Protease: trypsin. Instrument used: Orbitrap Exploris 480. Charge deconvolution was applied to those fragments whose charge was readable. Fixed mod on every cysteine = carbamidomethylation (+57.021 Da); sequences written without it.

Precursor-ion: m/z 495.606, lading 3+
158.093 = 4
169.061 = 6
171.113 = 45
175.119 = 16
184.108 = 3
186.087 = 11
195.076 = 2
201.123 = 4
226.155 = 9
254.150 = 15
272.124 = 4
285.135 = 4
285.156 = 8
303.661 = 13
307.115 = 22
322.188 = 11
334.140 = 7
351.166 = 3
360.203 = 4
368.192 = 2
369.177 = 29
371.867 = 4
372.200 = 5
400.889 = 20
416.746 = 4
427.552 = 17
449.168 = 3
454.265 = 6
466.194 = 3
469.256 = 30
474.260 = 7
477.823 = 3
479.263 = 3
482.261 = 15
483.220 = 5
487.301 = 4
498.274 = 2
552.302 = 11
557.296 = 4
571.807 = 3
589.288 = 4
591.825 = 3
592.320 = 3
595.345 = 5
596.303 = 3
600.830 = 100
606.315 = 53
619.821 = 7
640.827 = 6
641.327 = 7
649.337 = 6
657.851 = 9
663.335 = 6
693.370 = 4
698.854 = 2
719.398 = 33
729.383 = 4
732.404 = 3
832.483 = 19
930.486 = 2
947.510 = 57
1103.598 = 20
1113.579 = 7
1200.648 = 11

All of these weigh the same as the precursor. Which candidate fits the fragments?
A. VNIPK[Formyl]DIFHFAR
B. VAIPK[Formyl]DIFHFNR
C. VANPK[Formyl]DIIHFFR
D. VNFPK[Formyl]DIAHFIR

The answer is C. b and y ions matched: 2 for A, 4 for B, 19 for C and 3 for D.

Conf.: 0.90
Peak labels: y(1)-NH3+ = 158.09; b(2)+ = 171.11; y(1)+ = 175.12; int. AN = 186.09; int. PK[Formyl]-CO = 226.16; int. PK[Formyl] = 254.15; int. K[Formyl]D = 272.12; int. HF = 285.14; b(3)+ = 285.16; y(4)++ = 303.66; y(2)+ = 322.19; y(5)++ = 360.20; int. NPK[Formyl] = 368.19; int. PK[Formyl]D = 369.18; y(9)+++ = 400.89; y(6)++ = 416.75; y(3)+ = 469.26; y(7)++ = 474.26; int. DIIH = 479.26; int. PK[Formyl]DI = 482.26; int. NPK[Formyl]D = 483.22; y(8)++ = 552.30; y(4)-NH3+ = 589.29; y(9)-H2O++ = 591.83; y(9)-NH3++ = 592.32; int. PK[Formyl]DII = 595.35; y(9)++ = 600.83; y(4)+ = 606.32; y(10)-NH3++ = 649.34; y(10)++ = 657.85; y(11)++ = 693.37; y(5)+ = 719.40; int. PK[Formyl]DIIH = 732.40; y(6)+ = 832.48; y(7)-NH3+ = 930.49; y(7)+ = 947.51; y(8)+ = 1103.60; y(9)+ = 1200.65